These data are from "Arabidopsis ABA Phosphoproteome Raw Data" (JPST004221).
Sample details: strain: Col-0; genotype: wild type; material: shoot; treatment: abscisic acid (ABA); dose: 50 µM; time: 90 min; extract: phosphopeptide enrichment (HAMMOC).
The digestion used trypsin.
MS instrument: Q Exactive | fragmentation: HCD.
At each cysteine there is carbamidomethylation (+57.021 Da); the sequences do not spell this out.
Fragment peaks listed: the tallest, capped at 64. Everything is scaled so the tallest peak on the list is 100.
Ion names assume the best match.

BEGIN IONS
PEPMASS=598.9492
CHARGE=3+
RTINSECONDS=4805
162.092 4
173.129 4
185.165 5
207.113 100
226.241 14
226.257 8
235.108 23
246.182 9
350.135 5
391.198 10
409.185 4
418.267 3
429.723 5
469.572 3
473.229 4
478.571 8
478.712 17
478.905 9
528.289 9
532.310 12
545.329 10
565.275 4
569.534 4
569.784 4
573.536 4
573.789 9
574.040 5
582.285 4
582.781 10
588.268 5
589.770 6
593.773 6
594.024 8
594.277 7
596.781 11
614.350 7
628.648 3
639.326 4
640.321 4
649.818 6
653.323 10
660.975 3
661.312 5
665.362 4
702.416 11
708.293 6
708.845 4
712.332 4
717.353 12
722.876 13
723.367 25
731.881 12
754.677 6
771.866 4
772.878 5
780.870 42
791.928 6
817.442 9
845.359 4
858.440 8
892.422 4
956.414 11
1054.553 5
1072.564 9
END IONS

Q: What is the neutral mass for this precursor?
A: 1793.826 Da [(m/z − 1.00728) × 3].

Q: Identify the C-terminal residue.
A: That is lysine (K).

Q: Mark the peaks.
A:
- y2 +VK, 246.182
- y4 +TA, 418.267
- y5 +N, 532.310
- y7 +GL, 702.416
- y8 +D, 817.442
- y12++, 649.818
- y14++ +DF, 780.870
- b2 +SF, 235.108
- b3 +D, 350.135
- b6 +FKS, 712.332
- y11-H3PO4, 1072.564
- y14-H3PO4++, 731.881
- y14-H2O++, 771.866
- a2, 207.113
- internal DFK, 391.198

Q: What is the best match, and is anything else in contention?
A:
1. SFDFKSS[Phospho]VDGLNTAVK	90%
2. SFDFKS[Phospho]SVDGLNTAVK	5%